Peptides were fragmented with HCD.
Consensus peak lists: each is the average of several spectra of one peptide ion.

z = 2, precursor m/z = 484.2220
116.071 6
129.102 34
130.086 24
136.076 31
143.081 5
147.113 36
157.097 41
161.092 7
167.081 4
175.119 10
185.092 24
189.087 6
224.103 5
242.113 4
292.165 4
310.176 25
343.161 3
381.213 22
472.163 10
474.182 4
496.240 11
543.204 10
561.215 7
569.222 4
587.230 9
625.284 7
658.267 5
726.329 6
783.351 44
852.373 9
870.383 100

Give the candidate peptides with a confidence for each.
PSGTEDAYK
ID confidence: almost certain, 99%

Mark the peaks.
y1-H2O = 129.10 | y1-NH3 = 130.09 | Y immonium = 136.08 | y1 = 147.11 | a2 = 157.10 | b2-H2O = 167.08 | b2 = 185.09 | b3-H2O = 224.10 | b3 = 242.11 | y2-H2O = 292.17 | y2 = 310.18 | b4 = 343.16 | y3 = 381.21 | y4 = 496.24 | b6-H2O = 569.22 | b6 = 587.23 | y5 = 625.28 | b7 = 658.27 | y6 = 726.33 | y7 = 783.35 | y8-H2O = 852.37 | y8 = 870.38

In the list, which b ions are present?
b2, b3, b4, b6 and b7.

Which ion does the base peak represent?
Peak m/z 870.383 -> y8: the last 8 residues (SGTEDAYK), charge 1+.

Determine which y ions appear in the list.
y1, y2, y3, y4, y5, y6, y7 and y8.

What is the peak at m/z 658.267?
Peak m/z 658.267 -> b7: the first 7 residues (PSGTEDA), charge 1+.